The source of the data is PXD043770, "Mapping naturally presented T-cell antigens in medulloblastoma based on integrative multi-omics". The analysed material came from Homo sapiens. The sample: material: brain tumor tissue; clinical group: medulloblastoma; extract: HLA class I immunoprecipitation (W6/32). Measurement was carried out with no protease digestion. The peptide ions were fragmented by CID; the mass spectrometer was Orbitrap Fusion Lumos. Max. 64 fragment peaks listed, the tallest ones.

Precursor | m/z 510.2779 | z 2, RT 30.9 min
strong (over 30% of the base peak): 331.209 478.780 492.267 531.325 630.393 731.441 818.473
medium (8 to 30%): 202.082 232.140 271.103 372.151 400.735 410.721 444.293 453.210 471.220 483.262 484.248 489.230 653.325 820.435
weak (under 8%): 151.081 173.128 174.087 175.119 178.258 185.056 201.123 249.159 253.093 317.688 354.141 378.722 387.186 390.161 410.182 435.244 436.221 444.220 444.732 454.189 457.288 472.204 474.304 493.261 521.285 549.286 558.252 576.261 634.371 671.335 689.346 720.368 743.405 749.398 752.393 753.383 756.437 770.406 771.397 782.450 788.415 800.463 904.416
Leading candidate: NSSTVSIVGR (confidence 0.99)
Formula: C41H74N14O16 | Mass error: +0.5 ppm | Matched intensity: 55% | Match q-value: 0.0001 | Measured neutral mass: 1018.541 Da | Stretches of unproven order: N1-S2
Peak assignments:
174.087 a2+
175.119 y1+
185.056 b2-NH3+
202.082 b2+
232.140 y2+
271.103 b3-H2O+
331.209 y3+
372.151 b4-H2O+
390.161 b4+
400.735 y8-H2O++
444.293 y4+
471.220 b5-H2O+
472.204 b5-NH3+
489.230 b5+
531.325 y5+
558.252 b6-H2O+
576.261 b6+
630.393 y6+
671.335 b7-H2O+
689.346 b7+
731.441 y7+
770.406 b8-H2O+
788.415 b8+
800.463 y8-H2O+
818.473 y8+
Likely co-fragmented peptide: SLADIM(+15.99)AKR (2+, m/z 510.78): b2+ 201.123, b4+ 387.186, y4+ 521.285, y5+ 634.371, y6+ 749.398, y7+ 820.435